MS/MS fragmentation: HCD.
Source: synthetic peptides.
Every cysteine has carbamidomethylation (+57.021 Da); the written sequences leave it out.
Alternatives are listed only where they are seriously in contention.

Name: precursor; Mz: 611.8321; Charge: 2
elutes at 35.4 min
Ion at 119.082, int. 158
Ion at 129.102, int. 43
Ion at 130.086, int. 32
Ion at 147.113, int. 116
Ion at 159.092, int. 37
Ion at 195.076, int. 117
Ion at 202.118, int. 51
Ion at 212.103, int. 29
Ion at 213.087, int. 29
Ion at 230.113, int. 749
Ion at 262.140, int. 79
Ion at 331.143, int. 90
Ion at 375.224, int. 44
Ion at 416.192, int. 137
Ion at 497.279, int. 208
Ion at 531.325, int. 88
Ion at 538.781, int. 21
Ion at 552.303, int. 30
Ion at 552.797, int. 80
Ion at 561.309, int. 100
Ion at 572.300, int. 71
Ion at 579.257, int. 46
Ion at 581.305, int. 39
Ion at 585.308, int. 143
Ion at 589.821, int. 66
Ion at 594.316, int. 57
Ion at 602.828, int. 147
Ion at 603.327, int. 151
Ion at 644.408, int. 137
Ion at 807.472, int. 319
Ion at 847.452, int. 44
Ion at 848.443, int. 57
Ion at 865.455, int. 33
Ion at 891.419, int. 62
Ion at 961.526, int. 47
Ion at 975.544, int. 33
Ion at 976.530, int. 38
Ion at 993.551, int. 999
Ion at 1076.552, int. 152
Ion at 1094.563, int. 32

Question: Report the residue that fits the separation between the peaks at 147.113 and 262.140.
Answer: That is a gap of 115.027, so it matches aspartate (D) (residue mass 115.027).

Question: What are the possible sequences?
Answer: TQWYLRIDK
How sure: 99%
Runners-up: none

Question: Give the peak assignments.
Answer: y1-H2O (129.102) | y1-NH3 (130.086) | y1 (147.113) | imm. W (159.092) | a2 (202.118) | b2-H2O (212.103) | b2-NH3 (213.087) | b2 (230.113) | y2 (262.140) | y3 (375.224) | b3 (416.192) | y7 2+ (497.279) | y4 (531.325) | b8 2+ (538.781) | y8-H2O 2+ (552.303) | y8-NH3 2+ (552.797) | y8 2+ (561.309) | b4 (579.257) | parent-H2O 2+ (602.828) | parent-H2O 2+ M+1 (603.327) | y5 (644.408) | y6 (807.472) | b6 (848.443) | b7 (961.526) | y7-H2O (975.544) | y7-NH3 (976.530) | y7 (993.551) | b8 (1076.552)

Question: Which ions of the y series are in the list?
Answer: y1, y2, y3, y4, y5, y6, y7 and y8.

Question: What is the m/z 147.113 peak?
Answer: The peak at m/z 147.113 belongs to y1, i.e. the last residue (K), charge 1+.

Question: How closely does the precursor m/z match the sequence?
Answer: The m/z calculates to 611.8326, so the error is -0.8 ppm.